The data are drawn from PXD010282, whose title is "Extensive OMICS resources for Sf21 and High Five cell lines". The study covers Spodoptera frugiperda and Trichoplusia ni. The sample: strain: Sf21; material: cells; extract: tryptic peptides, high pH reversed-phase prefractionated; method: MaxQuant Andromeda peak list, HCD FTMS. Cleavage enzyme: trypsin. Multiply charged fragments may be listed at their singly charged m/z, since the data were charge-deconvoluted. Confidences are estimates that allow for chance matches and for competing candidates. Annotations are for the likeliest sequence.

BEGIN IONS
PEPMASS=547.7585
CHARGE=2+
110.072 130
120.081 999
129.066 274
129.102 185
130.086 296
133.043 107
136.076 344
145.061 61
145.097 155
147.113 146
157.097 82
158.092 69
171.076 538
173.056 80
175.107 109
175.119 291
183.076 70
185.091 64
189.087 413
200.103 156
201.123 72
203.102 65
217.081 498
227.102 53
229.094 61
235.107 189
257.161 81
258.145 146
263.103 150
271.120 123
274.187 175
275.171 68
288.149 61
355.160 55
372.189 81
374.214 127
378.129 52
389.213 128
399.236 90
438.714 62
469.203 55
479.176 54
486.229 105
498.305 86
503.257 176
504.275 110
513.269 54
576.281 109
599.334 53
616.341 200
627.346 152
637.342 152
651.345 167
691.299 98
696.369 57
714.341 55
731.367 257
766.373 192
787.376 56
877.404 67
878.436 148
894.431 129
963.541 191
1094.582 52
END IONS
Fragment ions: 120.08 = F immonium | 129.10 = y1-H2O | 130.09 = y1-NH3 | 147.11 = y1 | 189.09 = a2 | 217.08 = b2 | 257.16 = y2-H2O | 258.15 = y2-NH3 | 275.17 = y2 | 372.19 = y3-NH3 | 378.13 = int DFD | 389.21 = y3 | 479.18 = b4 | 486.23 = y4-NH3 | 503.26 = y4 | 616.34 = y5 | 714.34 = y6-NH3 | 731.37 = y6 | 878.44 = y7
Candidate peptides:
#1 TDFDINNQK [99%]
Chemical formula: C46H71N13O18
Mass error: -1.4 ppm
Share of listed intensity explained: 42%
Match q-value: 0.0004